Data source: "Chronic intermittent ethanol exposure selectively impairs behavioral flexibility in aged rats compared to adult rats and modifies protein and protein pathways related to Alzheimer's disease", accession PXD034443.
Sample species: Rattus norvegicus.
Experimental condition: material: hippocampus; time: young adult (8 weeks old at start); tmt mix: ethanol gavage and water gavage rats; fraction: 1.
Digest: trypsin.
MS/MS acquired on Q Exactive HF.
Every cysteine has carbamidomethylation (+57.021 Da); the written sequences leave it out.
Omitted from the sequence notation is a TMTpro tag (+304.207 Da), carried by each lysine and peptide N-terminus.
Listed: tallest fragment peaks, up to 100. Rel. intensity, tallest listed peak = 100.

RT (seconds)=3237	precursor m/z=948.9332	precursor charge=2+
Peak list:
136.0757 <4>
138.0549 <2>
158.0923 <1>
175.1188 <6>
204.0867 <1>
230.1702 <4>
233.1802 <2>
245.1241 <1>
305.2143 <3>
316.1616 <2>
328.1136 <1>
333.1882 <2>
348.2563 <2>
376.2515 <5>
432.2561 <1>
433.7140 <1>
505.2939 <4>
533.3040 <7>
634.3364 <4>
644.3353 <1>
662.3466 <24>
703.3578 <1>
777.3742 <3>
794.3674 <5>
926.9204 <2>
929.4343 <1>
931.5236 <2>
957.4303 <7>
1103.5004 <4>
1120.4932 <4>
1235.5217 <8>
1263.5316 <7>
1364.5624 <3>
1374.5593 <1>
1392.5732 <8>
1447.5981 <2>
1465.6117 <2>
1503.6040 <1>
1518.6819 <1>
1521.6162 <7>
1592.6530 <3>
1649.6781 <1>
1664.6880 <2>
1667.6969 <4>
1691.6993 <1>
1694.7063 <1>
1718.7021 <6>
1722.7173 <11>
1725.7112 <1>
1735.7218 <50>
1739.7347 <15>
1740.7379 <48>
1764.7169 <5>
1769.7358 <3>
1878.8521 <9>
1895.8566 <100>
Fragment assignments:
175.1188,y1
333.1882,y3
432.2561,y4
533.3040,y5
662.3466,y6
777.3742,y7
1103.5004,y9
1263.5316,y10
1392.5732,y11
1521.6162,y12
376.2515,b1
505.2939,b2
634.3364,b3
794.3674,b4
957.4303,b5
1120.4932,b6
1235.5217,b7
1364.5624,b8
1465.6117,b9
158.0923,y1-17
245.1241,y2-17
316.1616,y3-17
644.3353,y6-18
1374.5593,y11-18
1503.6040,y12-18
1447.5981,b9-18
348.2563,a1
929.4343,a5
136.0757,Imm-Y
305.2143,cleaved tag
Assignment: AEECYYDETVASR
Confidence: secure, 99%
Modifications: only the fixed ones
Cleavages seen: 11 of 12
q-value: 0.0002
Order taken from the database: A11-S12